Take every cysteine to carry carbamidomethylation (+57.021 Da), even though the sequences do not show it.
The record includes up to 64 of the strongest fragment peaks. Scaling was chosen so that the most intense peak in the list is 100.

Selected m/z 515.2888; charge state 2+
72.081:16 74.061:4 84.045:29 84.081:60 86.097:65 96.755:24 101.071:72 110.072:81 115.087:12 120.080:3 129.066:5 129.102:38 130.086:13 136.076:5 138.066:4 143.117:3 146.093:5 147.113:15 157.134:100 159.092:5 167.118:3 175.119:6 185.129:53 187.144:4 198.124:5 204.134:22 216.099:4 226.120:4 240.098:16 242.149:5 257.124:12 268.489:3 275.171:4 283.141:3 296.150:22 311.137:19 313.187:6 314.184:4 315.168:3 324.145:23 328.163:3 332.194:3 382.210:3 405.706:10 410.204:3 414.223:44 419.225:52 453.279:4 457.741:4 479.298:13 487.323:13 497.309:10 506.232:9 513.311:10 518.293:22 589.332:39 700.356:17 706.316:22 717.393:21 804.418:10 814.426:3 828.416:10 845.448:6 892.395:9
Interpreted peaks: 147.113: y1, 204.134: y2, 332.194: y3, 419.225: y4, 518.293: y5, 589.332: y6, 717.393: y7, 845.448: y8, 185.129: b2, 313.187: b3, 129.102: y1-H2O, 130.086: y1-NH3, 314.184: y3-H2O, 315.168: y3-NH3, 700.356: y7-NH3, 828.416: y8-NH3, 414.223: y8-H2O^2, 167.118: b2-H2O, 157.134: a2, 216.099: int(SQ), 242.149: int(LQ), 257.124: int(QQ), 328.163: int(QQA), 72.081: immonium V, 84.045: immonium Q-NH3, 84.081: immonium K-NH3, 86.097: immonium L/I, 101.071: immonium Q
Proposed sequence: ALQQAVSQGK [99%]
Precursor mass error: +1.5 ppm; Order not shown by the fragments: A1-L2

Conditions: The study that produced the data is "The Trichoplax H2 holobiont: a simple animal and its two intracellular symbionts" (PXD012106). This sample is of Trichoplax sp. H2 origin. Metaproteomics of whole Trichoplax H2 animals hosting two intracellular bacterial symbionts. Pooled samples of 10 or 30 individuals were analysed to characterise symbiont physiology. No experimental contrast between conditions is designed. Recorded for this sample: material: whole animals. Proteolysis was carried out with trypsin. Measured on Q Exactive (HCD).